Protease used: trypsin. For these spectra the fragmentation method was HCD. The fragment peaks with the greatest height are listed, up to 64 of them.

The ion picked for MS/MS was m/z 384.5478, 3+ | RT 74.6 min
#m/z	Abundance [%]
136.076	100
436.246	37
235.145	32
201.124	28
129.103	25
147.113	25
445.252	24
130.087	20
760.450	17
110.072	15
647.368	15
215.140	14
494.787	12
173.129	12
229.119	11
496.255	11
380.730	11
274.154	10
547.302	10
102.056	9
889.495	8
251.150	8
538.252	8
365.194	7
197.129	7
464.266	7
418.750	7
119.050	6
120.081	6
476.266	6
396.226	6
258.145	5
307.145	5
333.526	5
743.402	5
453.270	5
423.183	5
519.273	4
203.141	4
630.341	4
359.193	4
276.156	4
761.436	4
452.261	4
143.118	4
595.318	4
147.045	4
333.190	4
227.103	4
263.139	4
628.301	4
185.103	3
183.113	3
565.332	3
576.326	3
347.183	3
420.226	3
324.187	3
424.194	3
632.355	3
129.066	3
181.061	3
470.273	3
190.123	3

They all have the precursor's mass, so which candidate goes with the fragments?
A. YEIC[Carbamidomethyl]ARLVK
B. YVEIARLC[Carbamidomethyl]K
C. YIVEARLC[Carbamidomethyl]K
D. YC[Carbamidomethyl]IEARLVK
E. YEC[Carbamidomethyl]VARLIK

The answer is B.

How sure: 99%
Annotated peaks: {"102.056": "imm(E)", "129.103": "y1-H2O", "130.087": "y1-NH3", "136.076": "imm(Y)", "147.113": "y1", "201.124": "int. VE-CO", "229.119": "int. VE", "235.145": "a2", "263.139": "b2", "307.145": "y2", "324.187": "y5 2+", "380.730": "y6 2+", "420.226": "y3", "436.246": "y7-H2O 2+", "445.252": "y7 2+", "470.273": "int. EIAR", "494.787": "y8 2+", "576.326": "y4", "630.341": "y5-NH3", "647.368": "y5", "760.450": "y6", "889.495": "y7"}